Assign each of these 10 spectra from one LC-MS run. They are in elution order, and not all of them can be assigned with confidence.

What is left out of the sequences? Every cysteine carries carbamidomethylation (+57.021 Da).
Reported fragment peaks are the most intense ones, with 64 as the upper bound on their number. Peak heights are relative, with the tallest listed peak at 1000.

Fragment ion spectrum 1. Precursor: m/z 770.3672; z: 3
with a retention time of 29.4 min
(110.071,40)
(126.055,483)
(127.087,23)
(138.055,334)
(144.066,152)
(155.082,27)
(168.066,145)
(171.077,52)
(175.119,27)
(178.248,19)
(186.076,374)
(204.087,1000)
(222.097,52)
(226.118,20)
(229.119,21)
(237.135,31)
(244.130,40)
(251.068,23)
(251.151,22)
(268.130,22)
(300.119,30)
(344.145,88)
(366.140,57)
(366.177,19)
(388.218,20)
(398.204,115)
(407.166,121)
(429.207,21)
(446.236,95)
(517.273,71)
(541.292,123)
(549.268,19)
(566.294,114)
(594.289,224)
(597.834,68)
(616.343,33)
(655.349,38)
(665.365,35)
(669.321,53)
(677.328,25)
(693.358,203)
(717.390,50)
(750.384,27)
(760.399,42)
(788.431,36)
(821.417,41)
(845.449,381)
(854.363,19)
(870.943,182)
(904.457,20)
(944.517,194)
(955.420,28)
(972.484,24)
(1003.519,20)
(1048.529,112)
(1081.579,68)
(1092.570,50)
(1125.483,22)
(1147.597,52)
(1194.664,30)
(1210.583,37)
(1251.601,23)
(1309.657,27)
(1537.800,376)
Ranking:
- VEDLHVGATVAPSSR + O-linked sugar of composition HexNAc3Hex1 (+771.291 Da) (site open) (confidence 90%)
Precursor neutral mass: 2308.080 Da
Fragment annotation:
(110.071,40) <imm H>
(126.055,483) <unknown>
(127.087,23) <unknown>
(138.055,334) <HexNAc fragment>
(144.066,152) <HexNAc fragment>
(155.082,27) <unknown>
(168.066,145) <HexNAc-2H2O>
(171.077,52) <unknown>
(175.119,27) <y1>
(178.248,19) <unknown>
(186.076,374) <HexNAc-H2O>
(204.087,1000) <HexNAc>
(222.097,52) <unknown>
(226.118,20) <unknown>
(229.119,21) <b2>
(237.135,31) <internal HV>
(244.130,40) <unknown>
(251.068,23) <unknown>
(251.151,22) <internal LH>
(268.130,22) <unknown>
(300.119,30) <unknown>
(344.145,88) <b3>
(366.140,57) <HexHexNAc>
(366.177,19) <internal DLH>
(388.218,20) <unknown>
(398.204,115) <unknown>
(407.166,121) <unknown>
(429.207,21) <y4-NH3>
(446.236,95) <y4>
(517.273,71) <y5>
(541.292,123) <y11 2+>
(549.268,19) <unknown>
(566.294,114) <a5>
(594.289,224) <b5>
(597.834,68) <y12 2+>
(616.343,33) <y6>
(655.349,38) <y13 2+>
(665.365,35) <a6>
(669.321,53) <unknown>
(677.328,25) <unknown>
(693.358,203) <b6>
(717.390,50) <y7>
(750.384,27) <b7>
(760.399,42) <unknown>
(788.431,36) <y8>
(821.417,41) <b8>
(845.449,381) <y9>
(854.363,19) <unknown>
(870.943,182) <Y1 2+>
(904.457,20) <b9-H2O>
(944.517,194) <y10>
(955.420,28) <unknown>
(972.484,24) <unknown>
(1003.519,20) <b10-H2O>
(1048.529,112) <unknown>
(1081.579,68) <y11>
(1092.570,50) <b11>
(1125.483,22) <unknown>
(1147.597,52) <unknown>
(1194.664,30) <y12>
(1210.583,37) <unknown>
(1251.601,23) <unknown>
(1309.657,27) <unknown>
(1537.800,376) <Y0>

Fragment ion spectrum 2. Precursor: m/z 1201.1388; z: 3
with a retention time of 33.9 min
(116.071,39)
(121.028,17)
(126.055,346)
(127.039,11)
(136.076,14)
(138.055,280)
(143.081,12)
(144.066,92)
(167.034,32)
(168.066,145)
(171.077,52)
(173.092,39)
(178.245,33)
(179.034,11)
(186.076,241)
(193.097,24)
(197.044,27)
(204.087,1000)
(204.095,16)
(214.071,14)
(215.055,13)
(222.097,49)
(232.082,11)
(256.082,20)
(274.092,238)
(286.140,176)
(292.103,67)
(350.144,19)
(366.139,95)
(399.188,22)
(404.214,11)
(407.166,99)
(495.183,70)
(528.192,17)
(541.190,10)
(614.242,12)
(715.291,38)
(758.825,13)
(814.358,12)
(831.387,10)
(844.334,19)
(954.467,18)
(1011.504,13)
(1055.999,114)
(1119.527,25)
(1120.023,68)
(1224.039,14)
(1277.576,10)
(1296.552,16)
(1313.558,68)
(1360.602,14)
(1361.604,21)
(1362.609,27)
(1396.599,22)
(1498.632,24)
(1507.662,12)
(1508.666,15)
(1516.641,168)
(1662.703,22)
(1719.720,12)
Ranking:
- EAGQNVTFCCK carrying about 2288 Da of N-glycan of unsettled composition (confidence 90%)
Precursor neutral mass: 3600.395 Da
Fragment annotation:
(116.071,39) <unknown>
(121.028,17) <unknown>
(126.055,346) <unknown>
(127.039,11) <unknown>
(136.076,14) <unknown>
(138.055,280) <HexNAc fragment>
(143.081,12) <unknown>
(144.066,92) <HexNAc fragment>
(167.034,32) <unknown>
(168.066,145) <HexNAc-2H2O>
(171.077,52) <unknown>
(173.092,39) <a2>
(178.245,33) <unknown>
(179.034,11) <unknown>
(186.076,241) <HexNAc-H2O>
(193.097,24) <unknown>
(197.044,27) <unknown>
(204.087,1000) <HexNAc>
(204.095,16) <unknown>
(214.071,14) <unknown>
(215.055,13) <unknown>
(222.097,49) <unknown>
(232.082,11) <unknown>
(256.082,20) <unknown>
(274.092,238) <NeuAc-H2O>
(286.140,176) <unknown>
(292.103,67) <NeuAc>
(350.144,19) <unknown>
(366.139,95) <HexHexNAc>
(399.188,22) <unknown>
(404.214,11) <unknown>
(407.166,99) <unknown>
(495.183,70) <unknown>
(528.192,17) <Hex2HexNAc>
(541.190,10) <unknown>
(614.242,12) <y4>
(715.291,38) <y5>
(758.825,13) <Y1 2+>
(814.358,12) <y6>
(831.387,10) <unknown>
(844.334,19) <unknown>
(954.467,18) <unknown>
(1011.504,13) <unknown>
(1055.999,114) <unknown>
(1119.527,25) <unknown>
(1120.023,68) <unknown>
(1224.039,14) <unknown>
(1277.576,10) <unknown>
(1296.552,16) <unknown>
(1313.558,68) <Y0>
(1360.602,14) <unknown>
(1361.604,21) <unknown>
(1362.609,27) <unknown>
(1396.599,22) <unknown>
(1498.632,24) <unknown>
(1507.662,12) <unknown>
(1508.666,15) <unknown>
(1516.641,168) <Y1>
(1662.703,22) <Y1+Fuc>
(1719.720,12) <Y2>

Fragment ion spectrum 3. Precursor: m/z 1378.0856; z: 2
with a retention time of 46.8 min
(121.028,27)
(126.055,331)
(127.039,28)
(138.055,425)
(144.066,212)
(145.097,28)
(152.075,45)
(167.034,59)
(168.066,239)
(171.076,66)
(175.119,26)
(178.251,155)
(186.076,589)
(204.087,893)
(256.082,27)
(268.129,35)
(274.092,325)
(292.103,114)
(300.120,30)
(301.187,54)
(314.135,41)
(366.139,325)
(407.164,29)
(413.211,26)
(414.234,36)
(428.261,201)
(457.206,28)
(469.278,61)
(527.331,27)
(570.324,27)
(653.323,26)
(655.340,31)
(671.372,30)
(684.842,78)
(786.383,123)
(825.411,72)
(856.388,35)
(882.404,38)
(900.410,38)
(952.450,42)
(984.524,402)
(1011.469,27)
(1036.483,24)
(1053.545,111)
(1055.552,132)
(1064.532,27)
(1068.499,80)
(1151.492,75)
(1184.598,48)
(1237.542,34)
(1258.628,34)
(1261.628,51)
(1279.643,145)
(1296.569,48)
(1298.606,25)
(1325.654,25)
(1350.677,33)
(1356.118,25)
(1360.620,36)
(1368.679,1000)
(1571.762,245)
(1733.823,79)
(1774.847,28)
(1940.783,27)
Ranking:
- SPEPTWTTPAPGK + O-linked sugar of composition HexNAc3Hex3NeuAc1 (+1386.492 Da) (site open) (confidence 90%)
Precursor neutral mass: 2754.157 Da
Fragment annotation:
(121.028,27) <unknown>
(126.055,331) <unknown>
(127.039,28) <unknown>
(138.055,425) <HexNAc fragment>
(144.066,212) <HexNAc fragment>
(145.097,28) <unknown>
(152.075,45) <unknown>
(167.034,59) <unknown>
(168.066,239) <HexNAc-2H2O>
(171.076,66) <unknown>
(175.119,26) <unknown>
(178.251,155) <unknown>
(186.076,589) <HexNAc-H2O>
(204.087,893) <HexNAc>
(256.082,27) <unknown>
(268.129,35) <unknown>
(274.092,325) <NeuAc-H2O>
(292.103,114) <NeuAc>
(300.120,30) <unknown>
(301.187,54) <y3>
(314.135,41) <b3>
(366.139,325) <HexHexNAc>
(407.164,29) <unknown>
(413.211,26) <unknown>
(414.234,36) <unknown>
(428.261,201) <unknown>
(457.206,28) <unknown>
(469.278,61) <y5>
(527.331,27) <unknown>
(570.324,27) <y6>
(653.323,26) <unknown>
(655.340,31) <unknown>
(671.372,30) <y7>
(684.842,78) <Y0 2+>
(786.383,123) <Y1 2+>
(825.411,72) <unknown>
(856.388,35) <unknown>
(882.404,38) <b8-H2O>
(900.410,38) <b8>
(952.450,42) <unknown>
(984.524,402) <unknown>
(1011.469,27) <unknown>
(1036.483,24) <unknown>
(1053.545,111) <unknown>
(1055.552,132) <y10>
(1064.532,27) <unknown>
(1068.499,80) <b10>
(1151.492,75) <unknown>
(1184.598,48) <y11>
(1237.542,34) <unknown>
(1258.628,34) <unknown>
(1261.628,51) <unknown>
(1279.643,145) <unknown>
(1296.569,48) <unknown>
(1298.606,25) <unknown>
(1325.654,25) <unknown>
(1350.677,33) <unknown>
(1356.118,25) <unknown>
(1360.620,36) <unknown>
(1368.679,1000) <Y0>
(1571.762,245) <Y1>
(1733.823,79) <unknown>
(1774.847,28) <unknown>
(1940.783,27) <unknown>

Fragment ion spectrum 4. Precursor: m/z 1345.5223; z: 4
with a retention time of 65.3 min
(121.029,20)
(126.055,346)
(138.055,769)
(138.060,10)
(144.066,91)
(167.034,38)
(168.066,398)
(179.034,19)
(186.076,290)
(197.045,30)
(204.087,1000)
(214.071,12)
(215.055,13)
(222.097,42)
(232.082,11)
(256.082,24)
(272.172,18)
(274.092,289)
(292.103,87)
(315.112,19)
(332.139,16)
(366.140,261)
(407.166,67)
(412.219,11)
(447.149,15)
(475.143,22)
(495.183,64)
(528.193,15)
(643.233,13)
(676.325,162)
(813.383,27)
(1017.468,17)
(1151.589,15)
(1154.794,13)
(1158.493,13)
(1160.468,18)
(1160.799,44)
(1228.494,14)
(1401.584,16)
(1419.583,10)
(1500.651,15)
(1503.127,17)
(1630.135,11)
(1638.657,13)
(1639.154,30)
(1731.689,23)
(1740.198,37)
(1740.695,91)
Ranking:
- CGPCPAGFTGNGSHCTDVNECNAHPCFPR, glycosylated (about 2102 Da of glycan, composition uncertain), taking the precursor as the M+1 isotope peak (confidence 90%)
Precursor neutral mass: 5378.060 Da
Fragment annotation:
(121.029,20) <unknown>
(126.055,346) <unknown>
(138.055,769) <HexNAc fragment>
(138.060,10) <unknown>
(144.066,91) <HexNAc fragment>
(167.034,38) <unknown>
(168.066,398) <HexNAc-2H2O>
(179.034,19) <unknown>
(186.076,290) <HexNAc-H2O>
(197.045,30) <unknown>
(204.087,1000) <HexNAc>
(214.071,12) <unknown>
(215.055,13) <unknown>
(222.097,42) <unknown>
(232.082,11) <unknown>
(256.082,24) <unknown>
(272.172,18) <y2>
(274.092,289) <unknown>
(292.103,87) <unknown>
(315.112,19) <b3>
(332.139,16) <unknown>
(366.140,261) <HexHexNAc>
(407.166,67) <unknown>
(412.219,11) <unknown>
(447.149,15) <a4>
(475.143,22) <b4>
(495.183,64) <unknown>
(528.193,15) <Hex2HexNAc>
(643.233,13) <b6>
(676.325,162) <y5>
(813.383,27) <y6>
(1017.468,17) <unknown>
(1151.589,15) <unknown>
(1154.794,13) <unknown>
(1158.493,13) <y9>
(1160.468,18) <Y1 3+>
(1160.799,44) <Y1 3+ M+1>
(1228.494,14) <unknown>
(1401.584,16) <y11>
(1419.583,10) <unknown>
(1500.651,15) <y12>
(1503.127,17) <unknown>
(1630.135,11) <unknown>
(1638.657,13) <Y0 2+>
(1639.154,30) <Y0 2+ M+1>
(1731.689,23) <unknown>
(1740.198,37) <Y1 2+>
(1740.695,91) <Y1 2+ M+1>

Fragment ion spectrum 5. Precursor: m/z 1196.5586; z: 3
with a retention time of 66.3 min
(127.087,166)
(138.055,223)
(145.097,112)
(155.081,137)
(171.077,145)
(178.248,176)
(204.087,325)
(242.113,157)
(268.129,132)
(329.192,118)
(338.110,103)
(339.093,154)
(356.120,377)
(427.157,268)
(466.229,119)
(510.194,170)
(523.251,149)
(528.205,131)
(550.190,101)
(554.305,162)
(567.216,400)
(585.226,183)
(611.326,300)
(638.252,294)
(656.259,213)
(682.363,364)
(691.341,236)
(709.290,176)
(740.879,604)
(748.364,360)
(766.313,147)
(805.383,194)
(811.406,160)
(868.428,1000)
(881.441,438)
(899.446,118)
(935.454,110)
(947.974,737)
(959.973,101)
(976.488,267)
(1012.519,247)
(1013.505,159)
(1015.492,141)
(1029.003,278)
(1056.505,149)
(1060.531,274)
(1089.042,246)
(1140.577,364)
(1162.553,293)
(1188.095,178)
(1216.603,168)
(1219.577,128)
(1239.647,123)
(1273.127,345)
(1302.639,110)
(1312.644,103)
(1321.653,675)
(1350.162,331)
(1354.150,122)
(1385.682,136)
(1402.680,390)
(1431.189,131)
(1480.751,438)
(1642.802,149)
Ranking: none found
Precursor neutral mass: 3586.654 Da

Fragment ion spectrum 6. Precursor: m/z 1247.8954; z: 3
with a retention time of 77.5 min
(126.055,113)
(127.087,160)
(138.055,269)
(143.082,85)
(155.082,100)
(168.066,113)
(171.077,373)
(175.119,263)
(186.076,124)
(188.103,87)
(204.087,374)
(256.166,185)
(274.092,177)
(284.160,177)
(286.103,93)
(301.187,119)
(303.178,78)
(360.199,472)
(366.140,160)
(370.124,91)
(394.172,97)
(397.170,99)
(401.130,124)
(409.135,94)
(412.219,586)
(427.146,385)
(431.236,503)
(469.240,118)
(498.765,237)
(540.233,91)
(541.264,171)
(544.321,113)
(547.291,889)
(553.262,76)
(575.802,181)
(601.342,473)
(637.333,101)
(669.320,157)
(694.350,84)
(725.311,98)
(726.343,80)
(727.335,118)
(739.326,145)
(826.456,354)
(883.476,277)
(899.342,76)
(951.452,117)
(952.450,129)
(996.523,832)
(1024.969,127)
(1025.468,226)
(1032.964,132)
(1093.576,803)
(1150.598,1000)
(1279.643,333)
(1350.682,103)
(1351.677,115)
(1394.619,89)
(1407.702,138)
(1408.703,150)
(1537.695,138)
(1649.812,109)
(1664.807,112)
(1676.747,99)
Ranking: no confident match
Precursor neutral mass: 3740.664 Da

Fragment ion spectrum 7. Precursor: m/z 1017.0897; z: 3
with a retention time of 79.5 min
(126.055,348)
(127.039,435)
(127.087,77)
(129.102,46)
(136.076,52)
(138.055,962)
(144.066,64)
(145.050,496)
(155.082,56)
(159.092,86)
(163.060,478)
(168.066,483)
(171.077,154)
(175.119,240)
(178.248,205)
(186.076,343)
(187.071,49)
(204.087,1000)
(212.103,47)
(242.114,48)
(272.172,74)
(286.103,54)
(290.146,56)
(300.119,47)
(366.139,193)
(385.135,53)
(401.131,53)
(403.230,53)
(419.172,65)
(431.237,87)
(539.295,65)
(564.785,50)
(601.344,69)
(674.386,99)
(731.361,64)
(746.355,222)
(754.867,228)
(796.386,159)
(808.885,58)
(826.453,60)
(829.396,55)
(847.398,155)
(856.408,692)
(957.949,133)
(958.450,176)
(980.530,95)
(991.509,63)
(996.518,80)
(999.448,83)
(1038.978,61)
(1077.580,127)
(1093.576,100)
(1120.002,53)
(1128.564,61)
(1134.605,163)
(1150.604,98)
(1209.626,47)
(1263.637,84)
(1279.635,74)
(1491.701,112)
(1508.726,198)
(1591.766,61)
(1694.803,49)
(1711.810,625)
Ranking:
- YSWFHN[Glycan:HexNAc2Hex7]GTLLDR (confidence 90%)
Theoretical neutral mass: 3048.2493 Da | Protein's organism: Homo sapiens | Precursor neutral mass: 3048.247 Da
Fragment annotation:
(126.055,348) <unknown>
(127.039,435) <unknown>
(127.087,77) <unknown>
(129.102,46) <unknown>
(136.076,52) <imm Y>
(138.055,962) <HexNAc fragment>
(144.066,64) <HexNAc fragment>
(145.050,496) <unknown>
(155.082,56) <unknown>
(159.092,86) <imm W>
(163.060,478) <unknown>
(168.066,483) <HexNAc-2H2O>
(171.077,154) <unknown>
(175.119,240) <y1>
(178.248,205) <unknown>
(186.076,343) <HexNAc-H2O>
(187.071,49) <unknown>
(204.087,1000) <HexNAc>
(212.103,47) <unknown>
(242.114,48) <unknown>
(272.172,74) <unknown>
(286.103,54) <unknown>
(290.146,56) <y2>
(300.119,47) <unknown>
(366.139,193) <HexHexNAc>
(385.135,53) <unknown>
(401.131,53) <unknown>
(403.230,53) <y3>
(419.172,65) <b3-H2O>
(431.237,87) <unknown>
(539.295,65) <unknown>
(564.785,50) <unknown>
(601.344,69) <unknown>
(674.386,99) <y6>
(731.361,64) <unknown>
(746.355,222) <unknown>
(754.867,228) <Y0 2+>
(796.386,159) <unknown>
(808.885,58) <unknown>
(826.453,60) <unknown>
(829.396,55) <unknown>
(847.398,155) <unknown>
(856.408,692) <Y1 2+>
(957.949,133) <Y2 2+>
(958.450,176) <Y2 2+ M+1>
(980.530,95) <unknown>
(991.509,63) <unknown>
(996.518,80) <unknown>
(999.448,83) <unknown>
(1038.978,61) <Y3 2+>
(1077.580,127) <unknown>
(1093.576,100) <unknown>
(1120.002,53) <Y4 2+>
(1128.564,61) <unknown>
(1134.605,163) <unknown>
(1150.604,98) <unknown>
(1209.626,47) <unknown>
(1263.637,84) <unknown>
(1279.635,74) <unknown>
(1491.701,112) <unknown>
(1508.726,198) <Y0>
(1591.766,61) <unknown>
(1694.803,49) <unknown>
(1711.810,625) <Y1>

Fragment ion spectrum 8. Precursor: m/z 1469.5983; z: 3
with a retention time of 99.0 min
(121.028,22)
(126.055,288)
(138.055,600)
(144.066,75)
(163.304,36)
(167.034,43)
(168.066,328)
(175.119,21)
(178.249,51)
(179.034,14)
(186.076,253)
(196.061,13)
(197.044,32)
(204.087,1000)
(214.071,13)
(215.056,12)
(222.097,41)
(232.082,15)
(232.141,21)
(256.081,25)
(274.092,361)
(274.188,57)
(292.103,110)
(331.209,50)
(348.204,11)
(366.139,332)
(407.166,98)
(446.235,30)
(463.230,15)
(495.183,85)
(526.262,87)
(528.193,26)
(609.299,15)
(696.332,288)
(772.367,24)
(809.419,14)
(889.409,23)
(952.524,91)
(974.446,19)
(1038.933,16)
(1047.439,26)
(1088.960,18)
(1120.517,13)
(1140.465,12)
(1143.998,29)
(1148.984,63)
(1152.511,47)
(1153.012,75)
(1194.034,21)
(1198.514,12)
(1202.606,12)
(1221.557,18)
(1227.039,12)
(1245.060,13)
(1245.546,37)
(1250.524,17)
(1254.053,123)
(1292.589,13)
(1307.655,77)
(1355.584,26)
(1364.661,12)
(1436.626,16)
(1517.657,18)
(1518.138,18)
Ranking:
- LPHDCFQNATNSFYYDVGR plus an N-glycan near 2102 Da; its composition is open, taking the precursor as the M+1 isotope peak (confidence 90%)
Precursor neutral mass: 4405.773 Da
Fragment annotation:
(121.028,22) <unknown>
(126.055,288) <unknown>
(138.055,600) <HexNAc fragment>
(144.066,75) <HexNAc fragment>
(163.304,36) <unknown>
(167.034,43) <unknown>
(168.066,328) <HexNAc-2H2O>
(175.119,21) <y1>
(178.249,51) <unknown>
(179.034,14) <unknown>
(186.076,253) <HexNAc-H2O>
(196.061,13) <unknown>
(197.044,32) <unknown>
(204.087,1000) <HexNAc>
(214.071,13) <unknown>
(215.056,12) <unknown>
(222.097,41) <unknown>
(232.082,15) <unknown>
(232.141,21) <y2>
(256.081,25) <unknown>
(274.092,361) <unknown>
(274.188,57) <unknown>
(292.103,110) <unknown>
(331.209,50) <y3>
(348.204,11) <b3>
(366.139,332) <HexHexNAc>
(407.166,98) <unknown>
(446.235,30) <y4>
(463.230,15) <b4>
(495.183,85) <unknown>
(526.262,87) <unknown>
(528.193,26) <Hex2HexNAc>
(609.299,15) <y5>
(696.332,288) <unknown>
(772.367,24) <y6>
(809.419,14) <unknown>
(889.409,23) <unknown>
(952.524,91) <unknown>
(974.446,19) <unknown>
(1038.933,16) <y17-NH3 2+>
(1047.439,26) <y17 2+>
(1088.960,18) <unknown>
(1120.517,13) <y9>
(1140.465,12) <unknown>
(1143.998,29) <unknown>
(1148.984,63) <unknown>
(1152.511,47) <Y0 2+>
(1153.012,75) <Y0 2+ M+1>
(1194.034,21) <unknown>
(1198.514,12) <unknown>
(1202.606,12) <unknown>
(1221.557,18) <y10>
(1227.039,12) <unknown>
(1245.060,13) <unknown>
(1245.546,37) <unknown>
(1250.524,17) <unknown>
(1254.053,123) <Y1 2+>
(1292.589,13) <y11>
(1307.655,77) <unknown>
(1355.584,26) <Y2 2+>
(1364.661,12) <unknown>
(1436.626,16) <Y3 2+>
(1517.657,18) <y13-NH3>
(1518.138,18) <unknown>

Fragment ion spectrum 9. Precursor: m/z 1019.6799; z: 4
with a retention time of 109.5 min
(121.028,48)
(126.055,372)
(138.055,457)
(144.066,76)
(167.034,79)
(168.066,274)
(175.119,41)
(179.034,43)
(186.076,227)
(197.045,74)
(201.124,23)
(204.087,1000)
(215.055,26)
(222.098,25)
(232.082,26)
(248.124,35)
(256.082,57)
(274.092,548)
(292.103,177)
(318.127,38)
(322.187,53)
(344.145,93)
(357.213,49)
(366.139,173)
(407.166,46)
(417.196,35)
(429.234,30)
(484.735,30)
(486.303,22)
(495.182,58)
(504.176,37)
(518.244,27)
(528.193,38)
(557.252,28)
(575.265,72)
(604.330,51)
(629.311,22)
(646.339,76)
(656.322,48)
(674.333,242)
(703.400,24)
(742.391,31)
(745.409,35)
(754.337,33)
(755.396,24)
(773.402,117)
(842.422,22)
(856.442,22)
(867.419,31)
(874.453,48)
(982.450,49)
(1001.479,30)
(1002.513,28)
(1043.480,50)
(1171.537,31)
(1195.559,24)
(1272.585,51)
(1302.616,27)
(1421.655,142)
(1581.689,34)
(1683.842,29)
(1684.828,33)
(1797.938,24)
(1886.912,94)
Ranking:
- LANLTQGEDQYYLR plus an N-glycan near 2392 Da; its composition is open (confidence 90%)
Precursor neutral mass: 4074.690 Da
Fragment annotation:
(121.028,48) <unknown>
(126.055,372) <unknown>
(138.055,457) <HexNAc fragment>
(144.066,76) <HexNAc fragment>
(167.034,79) <unknown>
(168.066,274) <HexNAc-2H2O>
(175.119,41) <y1>
(179.034,43) <unknown>
(186.076,227) <HexNAc-H2O>
(197.045,74) <unknown>
(201.124,23) <unknown>
(204.087,1000) <HexNAc>
(215.055,26) <unknown>
(222.098,25) <unknown>
(232.082,26) <unknown>
(248.124,35) <unknown>
(256.082,57) <unknown>
(274.092,548) <NeuAc-H2O>
(292.103,177) <NeuAc>
(318.127,38) <unknown>
(322.187,53) <unknown>
(344.145,93) <unknown>
(357.213,49) <unknown>
(366.139,173) <HexHexNAc>
(407.166,46) <unknown>
(417.196,35) <unknown>
(429.234,30) <unknown>
(484.735,30) <unknown>
(486.303,22) <unknown>
(495.182,58) <unknown>
(504.176,37) <unknown>
(518.244,27) <unknown>
(528.193,38) <Hex2HexNAc>
(557.252,28) <unknown>
(575.265,72) <unknown>
(604.330,51) <unknown>
(629.311,22) <unknown>
(646.339,76) <unknown>
(656.322,48) <unknown>
(674.333,242) <unknown>
(703.400,24) <unknown>
(742.391,31) <y5>
(745.409,35) <unknown>
(754.337,33) <unknown>
(755.396,24) <unknown>
(773.402,117) <unknown>
(842.422,22) <Y0 2+>
(856.442,22) <unknown>
(867.419,31) <unknown>
(874.453,48) <unknown>
(982.450,49) <unknown>
(1001.479,30) <unknown>
(1002.513,28) <unknown>
(1043.480,50) <y8>
(1171.537,31) <y9>
(1195.559,24) <unknown>
(1272.585,51) <y10>
(1302.616,27) <unknown>
(1421.655,142) <unknown>
(1581.689,34) <unknown>
(1683.842,29) <Y0>
(1684.828,33) <unknown>
(1797.938,24) <unknown>
(1886.912,94) <Y1>

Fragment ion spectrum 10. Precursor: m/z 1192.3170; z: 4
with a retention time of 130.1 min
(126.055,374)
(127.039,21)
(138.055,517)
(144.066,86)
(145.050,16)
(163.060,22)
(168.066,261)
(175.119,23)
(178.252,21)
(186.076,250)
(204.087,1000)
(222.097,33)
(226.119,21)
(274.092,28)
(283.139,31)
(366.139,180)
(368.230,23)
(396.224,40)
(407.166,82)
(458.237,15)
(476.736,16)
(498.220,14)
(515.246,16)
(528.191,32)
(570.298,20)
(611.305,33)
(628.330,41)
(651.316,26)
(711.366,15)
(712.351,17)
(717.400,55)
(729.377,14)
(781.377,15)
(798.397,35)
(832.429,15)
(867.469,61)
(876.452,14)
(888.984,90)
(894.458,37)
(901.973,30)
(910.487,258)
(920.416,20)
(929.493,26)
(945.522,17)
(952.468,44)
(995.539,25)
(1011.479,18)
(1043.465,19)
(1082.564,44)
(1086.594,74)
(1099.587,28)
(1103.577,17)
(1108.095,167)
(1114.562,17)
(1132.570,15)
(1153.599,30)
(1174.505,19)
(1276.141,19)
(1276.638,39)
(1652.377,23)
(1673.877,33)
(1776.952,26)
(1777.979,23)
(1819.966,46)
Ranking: not identified
Precursor neutral mass: 4765.239 Da

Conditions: Source organism: Homo sapiens. Spatial proteomics of human lumbar intervertebral discs from a young and an aged cadaver, sampling 11 locations (outer and inner annulus fibrosus, nucleus pulposus and transition zone) across three disc levels to build a reference proteome and describe age-related changes. Sample details: material: intervertebral disc; extract: 4M guanidine hydrochloride extract, tryptic peptides; fraction: high pH reversed-phase fraction 2. The proteins had been digested by trypsin. Instrument and fragmentation method: Orbitrap Fusion Lumos, HCD.